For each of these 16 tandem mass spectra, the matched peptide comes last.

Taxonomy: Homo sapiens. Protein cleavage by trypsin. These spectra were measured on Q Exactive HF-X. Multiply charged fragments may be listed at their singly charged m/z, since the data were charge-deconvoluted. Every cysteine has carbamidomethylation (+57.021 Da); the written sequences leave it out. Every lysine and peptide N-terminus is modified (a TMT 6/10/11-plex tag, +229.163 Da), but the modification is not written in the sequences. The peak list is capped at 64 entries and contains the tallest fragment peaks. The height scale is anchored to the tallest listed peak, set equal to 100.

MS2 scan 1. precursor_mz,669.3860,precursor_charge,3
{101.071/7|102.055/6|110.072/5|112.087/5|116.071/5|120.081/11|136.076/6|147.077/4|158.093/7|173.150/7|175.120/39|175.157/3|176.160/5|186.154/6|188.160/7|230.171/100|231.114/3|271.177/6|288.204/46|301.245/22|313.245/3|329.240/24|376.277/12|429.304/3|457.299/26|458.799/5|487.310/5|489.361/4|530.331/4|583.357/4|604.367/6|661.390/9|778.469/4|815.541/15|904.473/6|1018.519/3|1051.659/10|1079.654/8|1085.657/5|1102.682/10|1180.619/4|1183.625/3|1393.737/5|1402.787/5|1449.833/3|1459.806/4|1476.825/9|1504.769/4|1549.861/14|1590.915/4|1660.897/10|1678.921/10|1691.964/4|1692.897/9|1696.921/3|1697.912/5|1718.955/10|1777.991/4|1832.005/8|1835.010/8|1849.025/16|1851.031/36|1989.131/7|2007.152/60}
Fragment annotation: 175.120 y1+, 288.204 y2+, 530.331 y4+, 1102.682 y7+, 1402.787 y10+, 1549.861 y11+, 329.240 b1+, 457.299 b2+, 604.367 b3+, 661.390 b4+, 904.473 b6+, 1018.519 b7+, 1476.825 b9+, 1718.955 b11+, 158.093 y1-NH3+, 271.177 y2-NH3+, 1085.657 y7-NH3+, 1660.897 y12-NH3+, 1459.806 b9-NH3+, 301.245 a1+, 429.304 a2+, 101.071 immonium Q, 102.055 immonium E, 112.087 immonium R-NH3, 120.081 immonium F, 230.171 intact tag
Best candidate: VQFGNENTKLELR (prob. 99%)
Modifications: only the fixed ones
Elemental formula: C83[13C]8H150N22[15N]2O26
Share of listed intensity explained: 56%
Residues whose order the peaks leave open: N5-E6, T8-K9, L10-E11

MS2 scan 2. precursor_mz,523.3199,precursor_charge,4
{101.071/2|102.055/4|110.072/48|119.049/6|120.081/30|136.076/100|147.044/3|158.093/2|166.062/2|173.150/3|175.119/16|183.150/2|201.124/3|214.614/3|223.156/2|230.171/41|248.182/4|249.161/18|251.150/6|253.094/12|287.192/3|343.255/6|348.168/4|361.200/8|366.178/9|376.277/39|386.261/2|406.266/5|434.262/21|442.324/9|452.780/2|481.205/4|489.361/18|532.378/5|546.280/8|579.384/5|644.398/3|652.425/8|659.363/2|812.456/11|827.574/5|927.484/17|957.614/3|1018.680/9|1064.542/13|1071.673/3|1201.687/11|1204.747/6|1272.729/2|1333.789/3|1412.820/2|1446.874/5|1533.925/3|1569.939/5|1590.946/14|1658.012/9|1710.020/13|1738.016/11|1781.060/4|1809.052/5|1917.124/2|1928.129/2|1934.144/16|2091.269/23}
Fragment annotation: 175.119 y1+, 532.378 y2+, 1018.680 y4+, 1204.747 y6+, 1333.789 y7+, 1446.874 y8+, 287.192 b1+, 434.262 b2+, 644.398 b4+, 158.093 y1-NH3+, 1412.820 b9-NH3+, 406.266 a2+, 102.055 immonium E, 120.081 immonium F, 230.171 intact tag
Best candidate: GFPILEADKEKR (prob. 99%)
Modifications: only the fixed ones
Elemental formula: C87[13C]12H163N20[15N]3O25
Share of listed intensity explained: 23%
Residues whose order the peaks leave open: P3-I4, A7-D8, K9-E10

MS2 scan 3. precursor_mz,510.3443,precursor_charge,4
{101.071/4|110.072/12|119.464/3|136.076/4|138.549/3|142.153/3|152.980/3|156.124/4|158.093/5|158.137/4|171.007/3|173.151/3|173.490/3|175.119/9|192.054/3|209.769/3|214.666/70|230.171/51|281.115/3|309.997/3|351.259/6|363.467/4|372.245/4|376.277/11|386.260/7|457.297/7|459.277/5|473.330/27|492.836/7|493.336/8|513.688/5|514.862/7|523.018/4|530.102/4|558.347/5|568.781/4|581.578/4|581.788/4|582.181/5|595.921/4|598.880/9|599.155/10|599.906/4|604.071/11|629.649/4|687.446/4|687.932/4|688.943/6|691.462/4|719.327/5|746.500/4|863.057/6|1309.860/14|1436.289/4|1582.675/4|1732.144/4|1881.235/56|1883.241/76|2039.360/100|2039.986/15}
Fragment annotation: 376.277 y1+, 473.330 y2+, 1309.860 y8+, 372.245 b2+, 457.297 b5++, 230.171 intact tag
Best candidate: AAKPSVPKVPK (prob. 90%)
Modifications: only the fixed ones
Elemental formula: C84[13C]16H172N18[15N]4O21
Share of listed intensity explained: 17%
Residues whose order the peaks leave open: A1-A2, P4-S5, V6-V9

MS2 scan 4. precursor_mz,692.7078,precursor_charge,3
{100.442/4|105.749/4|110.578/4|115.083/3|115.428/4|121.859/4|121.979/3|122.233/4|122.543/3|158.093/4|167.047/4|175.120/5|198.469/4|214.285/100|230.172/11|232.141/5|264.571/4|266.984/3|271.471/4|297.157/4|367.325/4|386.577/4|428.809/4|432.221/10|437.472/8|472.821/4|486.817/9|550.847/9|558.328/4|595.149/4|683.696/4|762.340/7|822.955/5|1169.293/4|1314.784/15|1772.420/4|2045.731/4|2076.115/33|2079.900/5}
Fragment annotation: 175.120 y1+, 232.141 y2+, 432.221 y4+, 762.340 y7+, 486.817 b5++, 550.847 b6++, 1314.784 b8+, 822.955 b11++, 158.093 y1-NH3+, 2076.115 parent+, 230.172 intact tag
Best candidate: NGKTIQVDNTDAEGR (prob. 90%)
Modifications: only the fixed ones
Elemental formula: C80[13C]8H148N24[15N]2O31
Share of listed intensity explained: 35%
Residues whose order the peaks leave open: N1-I5, V7-D8, N9-D11, A12-E13

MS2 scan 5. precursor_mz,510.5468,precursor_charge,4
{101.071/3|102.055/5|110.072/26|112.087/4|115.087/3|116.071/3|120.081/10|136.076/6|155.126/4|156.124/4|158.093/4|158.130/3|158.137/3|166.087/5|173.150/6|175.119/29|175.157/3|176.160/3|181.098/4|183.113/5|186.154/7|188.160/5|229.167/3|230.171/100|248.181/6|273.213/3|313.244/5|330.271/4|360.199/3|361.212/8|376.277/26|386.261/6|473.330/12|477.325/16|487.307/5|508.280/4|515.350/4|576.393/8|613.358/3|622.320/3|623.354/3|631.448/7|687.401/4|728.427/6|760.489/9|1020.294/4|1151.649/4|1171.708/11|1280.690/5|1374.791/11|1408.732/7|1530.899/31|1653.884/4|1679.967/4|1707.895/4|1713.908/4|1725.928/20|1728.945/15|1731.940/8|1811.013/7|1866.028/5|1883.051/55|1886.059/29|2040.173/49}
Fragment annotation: 175.119 y1+, 631.448 y3+, 760.489 y4+, 361.212 b1+, 508.280 b2+, 622.320 b3+, 1408.732 b8+, 158.093 y1-NH3+, 515.350 y2-NH3+, 102.055 immonium E, 112.087 immonium R-NH3, 120.081 immonium F, 230.171 intact tag
Best candidate: MFNNKGEEVKR (prob. 90%)
Modifications: only the fixed ones
Elemental formula: C81[13C]12H154N21[15N]3O24S
Share of listed intensity explained: 29%
Residues whose order the peaks leave open: N4-E7, V9-K10

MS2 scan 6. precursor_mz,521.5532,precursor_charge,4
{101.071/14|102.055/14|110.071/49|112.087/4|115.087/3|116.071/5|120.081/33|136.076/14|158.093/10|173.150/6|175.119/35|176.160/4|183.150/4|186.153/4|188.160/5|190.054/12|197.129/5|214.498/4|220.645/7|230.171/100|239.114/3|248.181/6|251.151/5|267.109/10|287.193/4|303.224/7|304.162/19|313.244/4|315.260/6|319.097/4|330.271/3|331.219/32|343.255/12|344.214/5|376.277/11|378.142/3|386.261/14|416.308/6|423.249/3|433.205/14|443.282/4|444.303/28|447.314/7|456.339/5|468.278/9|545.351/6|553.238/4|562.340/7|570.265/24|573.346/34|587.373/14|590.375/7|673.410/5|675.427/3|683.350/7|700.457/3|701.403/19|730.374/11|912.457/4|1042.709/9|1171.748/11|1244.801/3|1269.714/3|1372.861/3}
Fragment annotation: 175.119 y1+, 304.162 y2+, 433.205 y3+, 570.265 y4+, 683.350 y5+, 912.457 y7+, 1269.714 y8+, 331.219 b1+, 444.303 b2+, 573.346 b3+, 701.403 b4+, 1171.748 b6+, 158.093 y1-NH3+, 553.238 y4-NH3+, 303.224 a1+, 416.308 a2+, 545.351 a3+, 673.410 a4+, 239.114 internal-HE-CO, 251.151 internal-LH, 267.109 internal-HE, 587.373 internal-KTQ, 700.457 internal-QIKT, 101.071 immonium Q, 102.055 immonium E, 110.071 immonium H, 112.087 immonium R-NH3, 230.171 intact tag
Best candidate: TIEQIKTQLHEER (prob. 99%)
Modifications: only the fixed ones
Elemental formula: C85[13C]8H157N23[15N]2O28
Share of listed intensity explained: 66%
Residues whose order the peaks leave open: T7-Q8

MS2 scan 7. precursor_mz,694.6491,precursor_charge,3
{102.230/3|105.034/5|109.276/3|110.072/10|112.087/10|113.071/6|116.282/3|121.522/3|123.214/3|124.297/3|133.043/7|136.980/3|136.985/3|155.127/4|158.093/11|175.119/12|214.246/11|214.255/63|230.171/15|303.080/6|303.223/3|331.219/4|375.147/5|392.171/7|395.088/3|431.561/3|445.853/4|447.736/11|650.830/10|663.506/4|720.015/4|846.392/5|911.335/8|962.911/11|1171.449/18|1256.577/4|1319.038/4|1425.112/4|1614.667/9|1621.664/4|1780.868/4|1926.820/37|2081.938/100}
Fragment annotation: 175.119 y1+, 392.171 y3+, 911.335 y7+, 1171.449 y9+, 1614.667 y13+, 331.219 b1+, 650.830 b9++, 158.093 y1-NH3+, 375.147 y3-NH3+, 447.736 b6-NH3++, 303.223 a1+, 2081.938 parent+, 110.072 immonium H, 112.087 immonium R-NH3, 133.043 immonium C(cam), 230.171 intact tag
Best candidate: THTGERPYECTECGR (prob. 99%)
Modifications: only the fixed ones
Elemental formula: C81[13C]4H133N26[15N]O30S2
Share of listed intensity explained: 53%
Residues whose order the peaks leave open: T3-R6, P7-Y8, C10-E12, C13-G14

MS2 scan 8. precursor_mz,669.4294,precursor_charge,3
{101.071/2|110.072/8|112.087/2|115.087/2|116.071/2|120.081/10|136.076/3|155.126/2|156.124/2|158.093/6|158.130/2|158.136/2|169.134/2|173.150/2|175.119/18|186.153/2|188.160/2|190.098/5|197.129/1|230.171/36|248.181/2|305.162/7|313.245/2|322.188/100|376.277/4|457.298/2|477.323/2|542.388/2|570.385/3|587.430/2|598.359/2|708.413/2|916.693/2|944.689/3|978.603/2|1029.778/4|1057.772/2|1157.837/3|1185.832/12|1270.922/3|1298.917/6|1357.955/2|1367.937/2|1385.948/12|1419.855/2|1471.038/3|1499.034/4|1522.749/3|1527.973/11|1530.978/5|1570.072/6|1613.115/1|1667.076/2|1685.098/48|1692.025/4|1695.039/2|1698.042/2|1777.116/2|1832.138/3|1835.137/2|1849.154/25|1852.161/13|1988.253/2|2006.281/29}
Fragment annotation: 175.119 y1+, 322.188 y2+, 1419.855 y10+, 587.430 b1+, 944.689 b2+, 1057.772 b3+, 1185.832 b4+, 1298.917 b5+, 1385.948 b6+, 1499.034 b7+, 1570.072 b8+, 1685.098 b9+, 158.093 y1-NH3+, 305.162 y2-NH3+, 1367.937 b6-H2O+, 1667.076 b9-H2O+, 916.693 a2+, 1029.778 a3+, 1157.837 a4+, 1270.922 a5+, 1357.955 a6+, 1471.038 a7+, 2006.281 parent+, 101.071 immonium Q, 112.087 immonium R-NH3, 120.081 immonium F, 230.171 intact tag
Best candidate: KKLQLSLADFR (prob. 99%)
Modifications: only the fixed ones
Elemental formula: C84[13C]12H163N20[15N]3O22
Share of listed intensity explained: 71%
Residues whose order the peaks leave open: none

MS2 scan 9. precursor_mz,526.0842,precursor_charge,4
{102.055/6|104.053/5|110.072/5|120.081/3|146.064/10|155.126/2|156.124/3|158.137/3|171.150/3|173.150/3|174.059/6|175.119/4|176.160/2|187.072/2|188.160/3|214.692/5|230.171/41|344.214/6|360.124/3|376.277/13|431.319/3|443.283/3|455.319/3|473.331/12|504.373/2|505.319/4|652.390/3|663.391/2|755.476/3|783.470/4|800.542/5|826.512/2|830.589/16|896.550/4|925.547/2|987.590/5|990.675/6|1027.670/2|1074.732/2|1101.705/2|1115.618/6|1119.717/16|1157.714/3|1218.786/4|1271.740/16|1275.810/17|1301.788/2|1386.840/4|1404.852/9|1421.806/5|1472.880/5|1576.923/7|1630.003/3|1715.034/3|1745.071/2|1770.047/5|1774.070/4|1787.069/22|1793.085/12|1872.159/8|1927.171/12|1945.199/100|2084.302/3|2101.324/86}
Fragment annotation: 376.277 y1+, 473.331 y2+, 830.589 y3+, 1301.788 y7+, 344.214 b1+, 443.283 b2+, 800.542 b3+, 1027.670 b5+, 1271.740 b7+, 455.319 y2-H2O+, 2101.324 parent+, 102.055 immonium E, 230.171 intact tag
Best candidate: NVKLNEDKPK (prob. 90%)
Modifications: only the fixed ones
Elemental formula: C83[13C]16H169N19[15N]4O25
Share of listed intensity explained: 37%
Residues whose order the peaks leave open: L4-N5, E6-D7

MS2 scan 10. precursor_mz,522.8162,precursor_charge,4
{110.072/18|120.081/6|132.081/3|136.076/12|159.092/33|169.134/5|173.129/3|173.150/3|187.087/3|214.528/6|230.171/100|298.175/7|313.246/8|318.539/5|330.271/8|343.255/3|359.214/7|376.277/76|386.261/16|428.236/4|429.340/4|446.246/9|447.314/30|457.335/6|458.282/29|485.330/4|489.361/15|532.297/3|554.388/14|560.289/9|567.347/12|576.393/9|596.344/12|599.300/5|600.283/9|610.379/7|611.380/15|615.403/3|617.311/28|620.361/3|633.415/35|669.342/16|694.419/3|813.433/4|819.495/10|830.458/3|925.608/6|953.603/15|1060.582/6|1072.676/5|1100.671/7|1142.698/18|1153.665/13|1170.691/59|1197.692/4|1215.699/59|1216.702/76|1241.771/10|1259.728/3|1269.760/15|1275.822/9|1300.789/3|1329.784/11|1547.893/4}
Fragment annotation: 376.277 y1+, 489.361 y2+, 576.393 y3+, 633.415 y4+, 819.495 y5+, 1275.822 y7+, 359.214 b1+, 446.246 b2+, 560.289 b3+, 617.311 b4+, 813.433 b6+, 1170.691 b7+, 1269.760 b8+, 615.403 y4-H2O+, 428.236 b2-H2O+, 599.300 b4-H2O+, 600.283 b4-NH3+, 1153.665 b7-NH3+, 532.297 a3+, 1142.698 a7+, 1241.771 a8+, 554.388 internal-PVK, 159.092 immonium W, 230.171 intact tag
Best candidate: ESNGPVKVWGSIK (prob. 99%)
Modifications: only the fixed ones
Elemental formula: C87[13C]12H161N20[15N]3O25
Share of listed intensity explained: 53%
Residues whose order the peaks leave open: P5-V6

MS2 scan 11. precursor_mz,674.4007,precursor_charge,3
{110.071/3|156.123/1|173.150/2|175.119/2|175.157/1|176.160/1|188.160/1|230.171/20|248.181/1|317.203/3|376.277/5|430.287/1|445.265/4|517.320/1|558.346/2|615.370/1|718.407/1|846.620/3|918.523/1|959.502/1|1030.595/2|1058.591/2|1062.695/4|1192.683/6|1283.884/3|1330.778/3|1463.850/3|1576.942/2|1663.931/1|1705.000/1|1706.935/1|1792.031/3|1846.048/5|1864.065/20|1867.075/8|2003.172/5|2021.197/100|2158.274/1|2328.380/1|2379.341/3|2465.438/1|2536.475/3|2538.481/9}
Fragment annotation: 376.277 y1+, 846.620 y3+, 1062.695 y5+, 1463.850 y9+, 1576.942 y10+, 1705.000 y11+, 317.203 b1+, 445.265 b2+, 558.346 b3+, 615.370 b4+, 959.502 b7+, 2021.197 parent+, 230.171 intact tag
Best candidate: SQIGNTESELKK (prob. 90%)
Modifications: only the fixed ones
Elemental formula: C79[13C]12H156N19[15N]3O28
Share of listed intensity explained: 62%
Residues whose order the peaks leave open: N5-E7, S8-E9, L10-K11

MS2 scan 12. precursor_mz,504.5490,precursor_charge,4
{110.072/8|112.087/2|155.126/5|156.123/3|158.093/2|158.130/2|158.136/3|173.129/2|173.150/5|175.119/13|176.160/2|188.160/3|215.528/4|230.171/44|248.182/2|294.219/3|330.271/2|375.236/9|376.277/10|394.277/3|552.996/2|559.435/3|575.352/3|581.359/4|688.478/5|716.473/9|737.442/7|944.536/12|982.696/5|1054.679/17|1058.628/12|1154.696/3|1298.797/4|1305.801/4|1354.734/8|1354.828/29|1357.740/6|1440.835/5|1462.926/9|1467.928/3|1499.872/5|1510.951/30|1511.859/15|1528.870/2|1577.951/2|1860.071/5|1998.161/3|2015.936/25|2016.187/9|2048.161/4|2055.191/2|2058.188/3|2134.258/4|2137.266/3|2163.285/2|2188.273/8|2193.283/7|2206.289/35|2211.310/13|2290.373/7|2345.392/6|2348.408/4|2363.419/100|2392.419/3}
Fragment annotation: 175.119 y1+, 375.236 y3+, 575.352 y5+, 1054.679 b5+, 1440.835 b10+, 158.093 y1-NH3+, 112.087 immonium R-NH3, 230.171 intact tag
Best candidate: RPVKDGGGTNSITVR (prob. 90%)
Modifications: only the fixed ones
Elemental formula: C80[13C]8H153N25[15N]2O26
Share of listed intensity explained: 17%
Residues whose order the peaks leave open: R1-D5, G6-N10, S11-I12, T13-V14

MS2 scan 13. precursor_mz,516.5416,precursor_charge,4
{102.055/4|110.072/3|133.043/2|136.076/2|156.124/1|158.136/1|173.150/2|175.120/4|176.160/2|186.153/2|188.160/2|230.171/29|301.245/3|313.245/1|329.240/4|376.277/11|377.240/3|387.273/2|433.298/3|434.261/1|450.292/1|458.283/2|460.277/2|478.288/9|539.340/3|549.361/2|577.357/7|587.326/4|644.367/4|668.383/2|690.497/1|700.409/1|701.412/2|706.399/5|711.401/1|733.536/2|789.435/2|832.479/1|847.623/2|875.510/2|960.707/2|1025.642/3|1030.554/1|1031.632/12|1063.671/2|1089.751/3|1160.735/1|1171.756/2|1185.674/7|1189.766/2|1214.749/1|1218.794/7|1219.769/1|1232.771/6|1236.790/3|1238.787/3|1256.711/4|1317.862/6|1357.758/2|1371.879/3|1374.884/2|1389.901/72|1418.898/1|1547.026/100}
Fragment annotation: 376.277 y1+, 539.340 y2+, 668.383 y3+, 1025.642 y4+, 1185.674 y5+, 1256.711 y6+, 1357.758 y7+, 377.240 b1+, 478.288 b2+, 577.357 b3+, 706.399 b4+, 460.277 b2-H2O+, 789.435 b5-H2O+, 450.292 a2+, 549.361 a3+, 102.055 immonium E, 133.043 immonium C(cam), 136.076 immonium Y, 230.171 intact tag
Best candidate: FTVETACKEYK (prob. 99%)
Modifications: only the fixed ones
Elemental formula: C85[13C]12H154N17[15N]3O26S
Share of listed intensity explained: 26%
Residues whose order the peaks leave open: none

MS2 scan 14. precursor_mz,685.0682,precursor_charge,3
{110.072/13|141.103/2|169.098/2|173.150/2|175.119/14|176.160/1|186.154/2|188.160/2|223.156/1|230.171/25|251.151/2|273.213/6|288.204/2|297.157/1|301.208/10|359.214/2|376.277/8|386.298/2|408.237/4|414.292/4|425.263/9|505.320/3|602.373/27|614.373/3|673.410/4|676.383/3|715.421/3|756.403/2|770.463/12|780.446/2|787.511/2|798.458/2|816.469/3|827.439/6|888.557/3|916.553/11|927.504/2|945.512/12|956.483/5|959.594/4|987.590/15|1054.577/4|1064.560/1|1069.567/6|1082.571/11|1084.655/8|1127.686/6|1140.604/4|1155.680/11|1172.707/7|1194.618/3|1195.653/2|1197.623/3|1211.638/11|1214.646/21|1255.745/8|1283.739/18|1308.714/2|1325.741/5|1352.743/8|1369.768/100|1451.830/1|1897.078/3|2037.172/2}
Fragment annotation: 376.277 y1+, 505.320 y2+, 602.373 y3+, 673.410 y4+, 770.463 y5+, 359.214 b1+, 787.511 b3+, 916.553 b4+, 987.590 b5+, 1155.680 b7+, 1283.739 b8+, 1451.830 b10+, 888.557 a4+, 959.594 a5+, 1127.686 a7+, 1255.745 a8+, 297.157 internal-PAQ, 230.171 intact tag
Best candidate: EAKEAPAQPAPEK (prob. 99%)
Modifications: only the fixed ones
Elemental formula: C83[13C]12H156N19[15N]3O27
Share of listed intensity explained: 34%
Residues whose order the peaks leave open: A2-K3, P6-A7

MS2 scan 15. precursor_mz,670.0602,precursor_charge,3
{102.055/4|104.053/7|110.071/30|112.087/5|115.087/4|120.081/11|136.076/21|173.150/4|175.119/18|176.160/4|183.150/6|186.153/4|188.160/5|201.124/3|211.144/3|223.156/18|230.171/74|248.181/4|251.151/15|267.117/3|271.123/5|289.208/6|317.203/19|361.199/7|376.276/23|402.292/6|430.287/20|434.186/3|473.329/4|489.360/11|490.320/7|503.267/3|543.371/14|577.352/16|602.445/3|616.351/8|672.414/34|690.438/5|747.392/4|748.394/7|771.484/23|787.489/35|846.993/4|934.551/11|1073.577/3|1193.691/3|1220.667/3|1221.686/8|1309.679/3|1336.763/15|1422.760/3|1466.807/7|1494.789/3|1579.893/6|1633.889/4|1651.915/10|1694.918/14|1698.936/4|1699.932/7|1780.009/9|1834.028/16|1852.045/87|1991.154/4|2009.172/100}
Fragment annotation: 376.276 y1+, 490.320 y2+, 577.352 y3+, 690.438 y4+, 787.489 y5+, 1336.763 y9+, 317.203 b1+, 430.287 b2+, 543.371 b3+, 672.414 b4+, 771.484 b5+, 934.551 b6+, 1221.686 b8+, 1220.667 y8-NH3+, 289.208 a1+, 402.292 a2+, 1193.691 a8+, 102.055 immonium E, 104.053 immonium M, 112.087 immonium R-NH3, 136.076 immonium Y, 230.171 intact tag
Best candidate: SLIEVYMRPLSNK (prob. 99%)
Modifications: only the fixed ones
Elemental formula: C85[13C]8H156N20[15N]2O24S
Share of listed intensity explained: 43%
Residues whose order the peaks leave open: M7-R8

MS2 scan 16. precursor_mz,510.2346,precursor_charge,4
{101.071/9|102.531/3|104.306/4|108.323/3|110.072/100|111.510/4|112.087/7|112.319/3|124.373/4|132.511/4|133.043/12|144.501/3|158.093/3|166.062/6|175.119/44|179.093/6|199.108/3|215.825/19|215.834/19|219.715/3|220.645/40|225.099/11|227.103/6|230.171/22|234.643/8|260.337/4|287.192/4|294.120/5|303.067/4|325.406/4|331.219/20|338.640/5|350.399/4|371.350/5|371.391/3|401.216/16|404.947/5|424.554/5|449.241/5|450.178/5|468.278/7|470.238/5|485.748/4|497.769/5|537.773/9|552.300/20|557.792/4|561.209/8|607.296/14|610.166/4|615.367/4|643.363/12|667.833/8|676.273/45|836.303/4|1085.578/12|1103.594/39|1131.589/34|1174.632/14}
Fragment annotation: 175.119 y1+, 450.178 y3+, 676.273 y5+, 338.640 y5++, 836.303 y6+, 331.219 b1+, 468.278 b2+, 234.643 b2++, 449.241 b6++, 497.769 b7++, 1131.589 b8+, 158.093 y1-NH3+, 561.209 y4-H2O+, 1103.594 a8+, 199.108 internal-PE-CO, 225.099 internal-HS, 227.103 internal-PE, 110.072 immonium H, 112.087 immonium R-NH3, 133.043 immonium C(cam), 230.171 intact tag
Best candidate: THSGERPHACPECDR (prob. 99%)
Modifications: only the fixed ones
Elemental formula: C78[13C]4H129N28[15N]O28S2
Share of listed intensity explained: 57%
Residues whose order the peaks leave open: S3-R6, P11-E12, C13-D14